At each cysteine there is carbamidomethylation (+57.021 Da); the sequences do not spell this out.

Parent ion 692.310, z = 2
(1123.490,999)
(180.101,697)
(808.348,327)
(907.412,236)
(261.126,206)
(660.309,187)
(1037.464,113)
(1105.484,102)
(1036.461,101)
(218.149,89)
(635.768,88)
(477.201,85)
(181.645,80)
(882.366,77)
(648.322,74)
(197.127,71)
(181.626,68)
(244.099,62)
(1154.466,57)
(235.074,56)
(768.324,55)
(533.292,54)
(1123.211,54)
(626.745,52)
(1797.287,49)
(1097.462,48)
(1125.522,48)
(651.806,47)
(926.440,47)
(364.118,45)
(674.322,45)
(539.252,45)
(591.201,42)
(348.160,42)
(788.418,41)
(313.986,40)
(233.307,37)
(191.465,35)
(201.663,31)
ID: IM[+15.9949]SEVCDSEVAK, probability 99%
Mods: oxidation on M2
Chemical formula: C55H94N14O23S2
Theoretical neutral mass: 1382.6058 Da
Bonds covered: 8 of 11
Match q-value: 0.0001
Protein: Phosphatidylinositol 4,5-bisphosphate 5-phosphatase INP54 (INP54, Q08227)
Protein positions: 184-195
Organism: Saccharomyces cerevisiae
Order not shown by the fragments: S8-V10, A11-K12
Labelled peaks: 197.13 is b2-CH4SO; 218.15 is y2; 235.07 is internal M[+15.9949]S; 261.13 is b2; 348.16 is b3; 364.12 is internal M[+15.9949]SE; 477.20 is b4; 533.29 is y5; 635.77 is y11++; 648.32 is y6; 660.31 is precursor-CH4SO++; 808.35 is y7; 907.41 is y8; 1036.46 is y9; 1037.46 is y9 iso1; 1105.48 is y10-H2O; 1123.49 is y10

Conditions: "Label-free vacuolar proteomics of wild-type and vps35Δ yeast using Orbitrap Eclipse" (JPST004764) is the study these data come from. Organism(s): Saccharomyces cerevisiae. The sample: strain: BY4741; material: isolated vacuoles; genotype: vps35 deletion; time: stationary phase. The proteins underwent trypsin digestion. Peptides were fragmented with HCD and the spectra were recorded on Orbitrap Eclipse.